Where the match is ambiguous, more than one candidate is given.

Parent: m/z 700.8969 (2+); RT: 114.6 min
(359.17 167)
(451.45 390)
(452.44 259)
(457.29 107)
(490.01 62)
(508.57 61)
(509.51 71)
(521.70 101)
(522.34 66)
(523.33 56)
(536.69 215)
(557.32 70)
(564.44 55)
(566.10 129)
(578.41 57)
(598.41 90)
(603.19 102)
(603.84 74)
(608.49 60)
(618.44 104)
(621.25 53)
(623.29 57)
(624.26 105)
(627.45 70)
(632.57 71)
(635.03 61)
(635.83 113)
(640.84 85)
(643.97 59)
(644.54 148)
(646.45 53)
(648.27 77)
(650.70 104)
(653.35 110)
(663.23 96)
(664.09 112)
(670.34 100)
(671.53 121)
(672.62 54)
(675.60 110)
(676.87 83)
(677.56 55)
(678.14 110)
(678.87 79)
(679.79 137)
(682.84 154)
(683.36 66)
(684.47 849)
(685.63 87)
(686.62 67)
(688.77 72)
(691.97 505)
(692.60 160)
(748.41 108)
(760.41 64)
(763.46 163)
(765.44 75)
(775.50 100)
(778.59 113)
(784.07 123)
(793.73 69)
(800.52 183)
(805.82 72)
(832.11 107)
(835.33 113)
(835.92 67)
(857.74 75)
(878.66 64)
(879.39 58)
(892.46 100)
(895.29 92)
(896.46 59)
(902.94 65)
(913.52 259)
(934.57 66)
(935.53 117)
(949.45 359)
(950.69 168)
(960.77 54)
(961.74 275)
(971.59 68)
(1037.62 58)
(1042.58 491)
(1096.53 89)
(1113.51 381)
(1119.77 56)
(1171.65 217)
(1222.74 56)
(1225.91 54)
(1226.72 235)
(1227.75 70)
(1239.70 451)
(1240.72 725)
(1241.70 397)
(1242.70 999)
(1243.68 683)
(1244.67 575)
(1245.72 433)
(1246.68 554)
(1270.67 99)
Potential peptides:
#1 [+304.2071]-FNSFLEALR, 99%
Elemental formula: C59[13C]7H102N14[15N]2O17
Precursor error: +0.6 ppm
Bonds covered: 8 of 8
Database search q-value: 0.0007
Protein: X-ray repair cross-complementing protein 5 (Xrcc5, P27641)
Protein's organism: Mus musculus
Observed mass: 1399.779 Da
Order taken from the database: none
Peak labels: y3 at 359.17, b2 at 566.10, b3 at 653.35, prec-H2O²⁺ at 691.97, y6 at 748.41, b4 at 800.52, y7 at 835.33, b5 at 913.52, y8 at 949.45, b6 at 1042.58, b7-NH3 at 1096.53, b7 at 1113.51, b8 at 1226.72, b8 isotope at 1227.75

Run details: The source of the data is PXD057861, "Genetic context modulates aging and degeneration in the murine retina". The sample originates from Mus musculus. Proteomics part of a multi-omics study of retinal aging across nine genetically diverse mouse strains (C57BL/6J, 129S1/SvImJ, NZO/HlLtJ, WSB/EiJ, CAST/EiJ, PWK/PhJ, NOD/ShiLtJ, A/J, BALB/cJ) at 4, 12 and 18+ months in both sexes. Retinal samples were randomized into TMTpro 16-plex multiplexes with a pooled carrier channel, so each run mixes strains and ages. The sample: material: retina; mixed conditions: nine mouse strains at 4, 12 and 18 months, both sexes, plus pooled carrier channel. Protein cleavage by trypsin. Data were collected with CID fragmentation on Orbitrap Eclipse. The fragment scans are low resolution (about ±0.5 m/z).